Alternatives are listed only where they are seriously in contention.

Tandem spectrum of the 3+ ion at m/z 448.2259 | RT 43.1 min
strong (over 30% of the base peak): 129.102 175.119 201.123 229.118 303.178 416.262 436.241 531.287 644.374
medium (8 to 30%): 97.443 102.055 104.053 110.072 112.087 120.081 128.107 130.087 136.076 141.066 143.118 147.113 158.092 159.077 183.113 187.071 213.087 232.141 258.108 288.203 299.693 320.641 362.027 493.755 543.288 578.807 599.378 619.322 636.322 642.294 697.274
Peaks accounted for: y1 = 175.119 | y2 = 288.203 | y5++ = 299.693 | y8++ = 436.241 | y9++ = 493.755 | y10++ = 543.288 | y11++ = 578.807 | y12++ = 636.322 | b2 = 187.071 | b3 = 258.108 | y1-NH3 = 158.092 | a2 = 159.077 | Imm-R-NH3 = 112.087
Possible peptides:
#1 ADAVDTGDRPGLR (confidence 90%)
Modifications: none
Monoisotopic mass: 1341.6637 Da
Share of listed intensity explained: 28%
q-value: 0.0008
Source protein: 3',5'-cyclic-AMP phosphodiesterase 4A (Pde4a, O89084)
Precursor neutral mass: 1341.656 Da
Stretches of unproven order: T6-D8, R9-G11

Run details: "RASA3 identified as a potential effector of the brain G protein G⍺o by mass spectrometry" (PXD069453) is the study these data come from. The sample was taken from Mus musculus. Conditions of this sample: material: whole brain lysate immunoprecipitate; treatment: anti-Gαo IP, GDP; dose: 100 µM nucleotide; extract: gel plug in-gel tryptic digest. The peptides result from digestion with trypsin. Spectra from Q Exactive Plus, fragmentation method HCD.